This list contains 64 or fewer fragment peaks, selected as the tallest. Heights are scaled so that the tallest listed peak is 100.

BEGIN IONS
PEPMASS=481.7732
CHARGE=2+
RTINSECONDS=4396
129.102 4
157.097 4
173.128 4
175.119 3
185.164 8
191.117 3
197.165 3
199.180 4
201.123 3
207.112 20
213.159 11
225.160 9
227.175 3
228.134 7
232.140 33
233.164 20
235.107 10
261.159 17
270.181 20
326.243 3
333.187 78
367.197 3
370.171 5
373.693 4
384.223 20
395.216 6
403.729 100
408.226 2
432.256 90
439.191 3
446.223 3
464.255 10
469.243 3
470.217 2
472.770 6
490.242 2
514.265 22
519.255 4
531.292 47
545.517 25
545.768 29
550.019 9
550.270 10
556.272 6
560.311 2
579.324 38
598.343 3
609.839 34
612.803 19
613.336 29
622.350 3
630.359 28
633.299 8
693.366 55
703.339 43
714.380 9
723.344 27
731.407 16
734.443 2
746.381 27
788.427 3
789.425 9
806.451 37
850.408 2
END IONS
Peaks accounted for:
y1 +R 175.119
y2 +G 232.140
y3 +T 333.187
y4 +V 432.256
y5 +F 579.324
y6 +N 693.366
y7 +L 806.451
y7(2+) 403.729
b2 +GV 157.097
b3 +L 270.181
b4 +N 384.223
b5 +F 531.292
b6 +V 630.359
b7 +T 731.407
b8 +G 788.427
y7-17 789.425
y7-17(2+) 395.216
b4-17 367.197
b5-17 514.265
b6-17 613.336
b7-17 714.380
a2 129.102
p-18(2+) 472.770
int. VT-28 173.128
int. VL-28 185.164
int. VT 201.123
int. VL 213.159
int. LN 228.134
Interpretation: GVLNFVTGR (0.99)
PTMs: none; Elemental formula: C43H71N13O12; Calculated monoisotopic mass: 961.5345 Da; Precursor mass error: -2.8 ppm; Share of listed intensity explained: 65%; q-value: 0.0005; Measured neutral mass: 961.532 Da; Order not fixed by the main ion series: G1-V2

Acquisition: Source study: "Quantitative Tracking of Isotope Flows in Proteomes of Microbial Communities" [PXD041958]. The study develops a proteomic stable isotope probing method that identifies and quantifies 15N incorporation into thousands of proteins from microbial community samples. It was validated with acid mine drainage biofilm standards of known 15N enrichment and then used to follow 15N flow from established into regrowing biofilms over time. These runs are repeat injections of one dynamic SIP sample at the first time point. Chemoautotrophic acid mine drainage biofilms grown in laboratory bioreactors with (15NH4)2SO4 as nitrogen source; whole-cell protein extract digested and analysed by LC-MS/MS on an LTQ Orbitrap Velos with Orbitrap MS2. The sample: organism: acid mine drainage microbial community; material: biofilm; time: time point 0; setting: laboratory bioreactor, 40 °C, aerobic. Protease for the digest: trypsin. The fragmentation method was CID, and the measurements were made on LTQ Orbitrap Velos.